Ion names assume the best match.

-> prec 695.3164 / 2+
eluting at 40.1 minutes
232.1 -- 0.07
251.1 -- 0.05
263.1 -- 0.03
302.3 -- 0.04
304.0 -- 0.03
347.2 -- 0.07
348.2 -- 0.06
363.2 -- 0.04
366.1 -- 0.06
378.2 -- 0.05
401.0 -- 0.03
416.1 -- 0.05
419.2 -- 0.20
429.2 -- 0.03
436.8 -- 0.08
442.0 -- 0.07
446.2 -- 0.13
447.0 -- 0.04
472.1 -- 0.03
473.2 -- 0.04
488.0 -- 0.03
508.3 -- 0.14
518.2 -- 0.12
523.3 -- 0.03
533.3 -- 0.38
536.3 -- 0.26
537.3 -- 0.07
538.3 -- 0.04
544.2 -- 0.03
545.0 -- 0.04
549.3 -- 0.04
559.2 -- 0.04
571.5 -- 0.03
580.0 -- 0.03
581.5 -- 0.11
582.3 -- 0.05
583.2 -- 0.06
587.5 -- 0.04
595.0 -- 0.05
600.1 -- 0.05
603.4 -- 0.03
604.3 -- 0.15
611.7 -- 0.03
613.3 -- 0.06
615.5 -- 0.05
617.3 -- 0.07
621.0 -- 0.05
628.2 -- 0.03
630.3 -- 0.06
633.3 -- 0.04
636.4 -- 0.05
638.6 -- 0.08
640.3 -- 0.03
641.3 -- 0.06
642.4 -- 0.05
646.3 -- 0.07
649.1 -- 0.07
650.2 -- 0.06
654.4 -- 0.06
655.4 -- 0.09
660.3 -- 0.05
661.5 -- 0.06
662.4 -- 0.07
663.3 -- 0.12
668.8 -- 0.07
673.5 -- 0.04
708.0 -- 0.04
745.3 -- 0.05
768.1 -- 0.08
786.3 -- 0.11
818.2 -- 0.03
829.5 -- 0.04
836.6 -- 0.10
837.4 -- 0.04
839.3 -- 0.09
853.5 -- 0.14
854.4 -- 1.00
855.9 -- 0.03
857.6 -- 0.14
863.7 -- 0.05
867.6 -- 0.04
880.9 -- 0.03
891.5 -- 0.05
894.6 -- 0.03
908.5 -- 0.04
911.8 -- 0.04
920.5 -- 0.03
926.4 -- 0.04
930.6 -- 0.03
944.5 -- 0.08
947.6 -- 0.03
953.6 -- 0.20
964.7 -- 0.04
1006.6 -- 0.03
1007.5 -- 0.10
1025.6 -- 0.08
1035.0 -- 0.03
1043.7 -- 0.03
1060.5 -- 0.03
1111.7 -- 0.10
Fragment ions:
854.4,y8
533.3,y5
536.3,b5
419.2,b4-H2O
953.6,y9
604.3,y6
508.3,a5
446.2,y4
518.2,b5-H2O
786.3,b7
1111.7,y11
1007.5,y10-NH3
839.3,b8-H2O
944.5,b9
1025.6,b10-H2O
232.1,y2
347.2,y3
537.3,b5 13C
366.1,b3
251.1,a2
926.4,b9-H2O
447.0,y4 13C
1006.6,y10-H2O
429.2,y4-NH3
Candidates:
#1 DYSAVYSASVN[Deamidated]GR (0.98)
Elemental formula: C59H88N16O23; Precursor mass error: -1.9 ppm; Backbone bonds with an ion: 9 of 12; Organism: Rattus norvegicus; Measured neutral mass: 1388.618 Da; Residues the ladder does not order: D1-Y2, Y6-S7, G12-R13

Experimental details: Proteins were cut into peptides with trypsin. Spectra were acquired on LTQ Orbitrap Elite. Fragment masses are of low resolution, good to about 0.5 m/z.